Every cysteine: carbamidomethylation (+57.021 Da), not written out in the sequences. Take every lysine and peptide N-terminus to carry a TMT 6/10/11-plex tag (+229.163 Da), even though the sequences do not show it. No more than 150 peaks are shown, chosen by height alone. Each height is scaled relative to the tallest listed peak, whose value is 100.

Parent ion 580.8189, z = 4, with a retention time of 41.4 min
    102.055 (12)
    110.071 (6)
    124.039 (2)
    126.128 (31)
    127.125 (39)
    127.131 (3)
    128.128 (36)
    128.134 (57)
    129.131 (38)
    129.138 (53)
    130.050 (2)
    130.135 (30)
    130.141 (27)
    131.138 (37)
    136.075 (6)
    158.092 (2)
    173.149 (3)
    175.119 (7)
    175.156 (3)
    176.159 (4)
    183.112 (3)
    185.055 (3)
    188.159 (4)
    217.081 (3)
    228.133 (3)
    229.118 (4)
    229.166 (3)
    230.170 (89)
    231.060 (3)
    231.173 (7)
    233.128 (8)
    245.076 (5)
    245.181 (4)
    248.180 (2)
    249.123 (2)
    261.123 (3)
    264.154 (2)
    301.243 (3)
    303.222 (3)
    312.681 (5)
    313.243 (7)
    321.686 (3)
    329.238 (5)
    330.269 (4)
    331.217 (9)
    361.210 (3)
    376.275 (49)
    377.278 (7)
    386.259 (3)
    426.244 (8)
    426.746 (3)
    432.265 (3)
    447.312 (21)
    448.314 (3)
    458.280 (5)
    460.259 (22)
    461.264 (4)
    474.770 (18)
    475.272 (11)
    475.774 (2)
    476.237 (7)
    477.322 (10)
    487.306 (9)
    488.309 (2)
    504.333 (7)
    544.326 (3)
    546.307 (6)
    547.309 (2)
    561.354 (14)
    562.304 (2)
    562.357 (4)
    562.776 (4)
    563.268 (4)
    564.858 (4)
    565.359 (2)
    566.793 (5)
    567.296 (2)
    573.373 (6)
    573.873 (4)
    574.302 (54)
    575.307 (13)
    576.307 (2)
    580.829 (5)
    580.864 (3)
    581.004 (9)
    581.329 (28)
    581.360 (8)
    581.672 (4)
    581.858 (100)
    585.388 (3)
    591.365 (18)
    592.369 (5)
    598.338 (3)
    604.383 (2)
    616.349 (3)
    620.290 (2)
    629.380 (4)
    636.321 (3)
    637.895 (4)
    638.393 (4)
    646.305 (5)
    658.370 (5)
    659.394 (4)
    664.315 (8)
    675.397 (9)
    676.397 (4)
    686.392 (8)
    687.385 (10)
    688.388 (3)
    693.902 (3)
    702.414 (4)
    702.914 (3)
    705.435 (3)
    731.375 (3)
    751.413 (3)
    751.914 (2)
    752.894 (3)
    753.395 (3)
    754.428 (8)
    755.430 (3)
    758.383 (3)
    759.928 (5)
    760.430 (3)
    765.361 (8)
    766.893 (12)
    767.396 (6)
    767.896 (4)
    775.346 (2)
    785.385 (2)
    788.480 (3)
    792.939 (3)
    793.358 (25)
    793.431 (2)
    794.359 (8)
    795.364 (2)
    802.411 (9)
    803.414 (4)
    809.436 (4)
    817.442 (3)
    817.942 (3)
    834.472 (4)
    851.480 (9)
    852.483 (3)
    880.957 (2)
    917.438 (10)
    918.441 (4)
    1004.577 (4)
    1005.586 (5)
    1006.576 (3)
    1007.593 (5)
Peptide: TENLDDEEKLNNAK (99%)
Elemental formula: C90[13C]12H169N22[15N]3O35; Calculated monoisotopic mass: 2319.2527 Da; Precursor mass error: -2.7 ppm; Explained intensity: 61%; Source protein: Plastin-2 (Lcp1, Q61233); Species: Mus musculus; Precursor neutral mass: 2319.246 Da; Stretches of unproven order: none
Fragment annotation: 376.275 (y1); 447.312 (y2); 561.354 (y3); 675.397 (y4); 788.480 (y5); 573.373 (y6++); 637.895 (y7++); 702.414 (y8++); 759.928 (y9++); 817.442 (y10++); 331.217 (b1); 460.259 (b2); 574.302 (b3); 687.385 (b4); 802.411 (b5); 917.438 (b6); 766.893 (b9++); 544.326 (y3-NH3); 658.370 (y4-NH3); 564.858 (y6-NH3++); 629.380 (y7-NH3++); 693.902 (y8-NH3++); 751.413 (y9-NH3++); 785.385 (b5-NH3); 758.383 (b9-NH3++); 303.222 (a1); 432.265 (a2); 546.307 (a3); 659.394 (a4); 585.388 (int KLN); 598.338 (int EEK-H2O); 616.349 (int EEK); 731.375 (int DEEK); 102.055 (imm. E); 230.170 (tag ion); 126.128 (tag reporter); 127.125 (tag reporter); 127.131 (tag reporter); 128.128 (tag reporter); 128.134 (tag reporter); 129.131 (tag reporter); 129.138 (tag reporter); 130.135 (tag reporter); 130.141 (tag reporter); 131.138 (tag reporter); 231.173 (tag ion 13C); 377.278 (y1 13C); 448.314 (y2 13C); 461.264 (b2 13C); 547.309 (a3 13C); 562.357 (y3 13C); 565.359 (y6-NH3++ 13C); 573.873 (y6++ 13C); 575.307 (b3 13C); 576.307 (b3 13C2); 638.393 (y7++ 13C); 676.397 (y4 13C); 688.388 (b4 13C); 702.914 (y8++ 13C); 751.914 (y9-NH3++ 13C); 760.430 (y9++ 13C); 767.396 (b9++ 13C); 767.896 (b9++ 13C2); 803.414 (b5 13C); 817.942 (y10++ 13C); 918.441 (b6 13C)

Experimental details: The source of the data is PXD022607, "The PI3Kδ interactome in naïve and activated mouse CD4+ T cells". Species of origin: Mus musculus. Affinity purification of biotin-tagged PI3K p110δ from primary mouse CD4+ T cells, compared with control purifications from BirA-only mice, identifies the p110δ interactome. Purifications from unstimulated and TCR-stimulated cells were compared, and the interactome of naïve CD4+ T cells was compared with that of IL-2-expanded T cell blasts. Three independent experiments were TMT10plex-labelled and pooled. The sample: material: CD4+ T cell blasts; extract: streptavidin affinity purification; mixed: p110δ-AviTag vs control pull-down, unstimulated vs TCR-stimulated. Enzyme used for proteolysis: trypsin. Acquisition details: instrument Q Exactive Plus, fragmentation HCD.